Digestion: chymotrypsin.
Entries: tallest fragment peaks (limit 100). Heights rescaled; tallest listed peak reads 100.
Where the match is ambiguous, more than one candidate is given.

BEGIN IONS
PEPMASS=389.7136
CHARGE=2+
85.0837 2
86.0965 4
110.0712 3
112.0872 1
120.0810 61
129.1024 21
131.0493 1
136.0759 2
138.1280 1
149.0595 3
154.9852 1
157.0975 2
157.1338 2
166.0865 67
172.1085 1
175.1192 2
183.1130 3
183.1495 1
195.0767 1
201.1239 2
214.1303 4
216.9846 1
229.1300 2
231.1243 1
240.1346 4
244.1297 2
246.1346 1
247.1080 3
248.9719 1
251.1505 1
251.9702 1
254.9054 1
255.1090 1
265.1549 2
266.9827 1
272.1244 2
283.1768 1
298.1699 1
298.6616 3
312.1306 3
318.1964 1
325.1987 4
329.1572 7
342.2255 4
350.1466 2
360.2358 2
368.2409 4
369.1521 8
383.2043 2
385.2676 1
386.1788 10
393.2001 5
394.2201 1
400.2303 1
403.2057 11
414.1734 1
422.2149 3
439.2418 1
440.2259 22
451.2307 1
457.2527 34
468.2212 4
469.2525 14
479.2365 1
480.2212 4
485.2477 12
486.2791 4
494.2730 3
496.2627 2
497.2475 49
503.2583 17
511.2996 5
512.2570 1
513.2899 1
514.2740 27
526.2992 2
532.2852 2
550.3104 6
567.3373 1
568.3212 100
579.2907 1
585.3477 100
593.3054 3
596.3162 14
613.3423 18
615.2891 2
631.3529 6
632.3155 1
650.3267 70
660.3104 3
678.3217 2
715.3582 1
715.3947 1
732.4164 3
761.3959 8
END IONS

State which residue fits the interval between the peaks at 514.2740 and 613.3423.
The separation is 99.0683, consistent with valine (V) at residue mass 99.0684.

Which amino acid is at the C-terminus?
Phenylalanine, i.e. F.

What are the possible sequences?
KGRDGVF [0.99]

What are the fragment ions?
y1 at 166.0865, y2 at 265.1549, y5 at 593.3054, y6 at 650.3267, b3 at 342.2255, b4 at 457.2527, b4(2+) at 229.1300, b5 at 514.2740, b6 at 613.3423, y6-H2O at 632.3155, b3-NH3 at 325.1987, b4-H2O at 439.2418, b4-NH3 at 440.2259, b5-H2O at 496.2627, b5-NH3 at 497.2475, b6-NH3 at 596.3162, b6-H2O(2+) at 298.1699, b6-NH3(2+) at 298.6616, a5 at 486.2791, a6 at 585.3477, int GV-CO at 129.1024, int GV at 157.0975, int GR at 214.1303, int DGV at 272.1244, int GRD at 329.1572, int GRDG at 386.1788, immonium R-NH3 at 112.0872, immonium F at 120.0810

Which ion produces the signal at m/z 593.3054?
The m/z 593.3054 peak is y5, meaning the last 5 residues (RDGVF), charge 1+.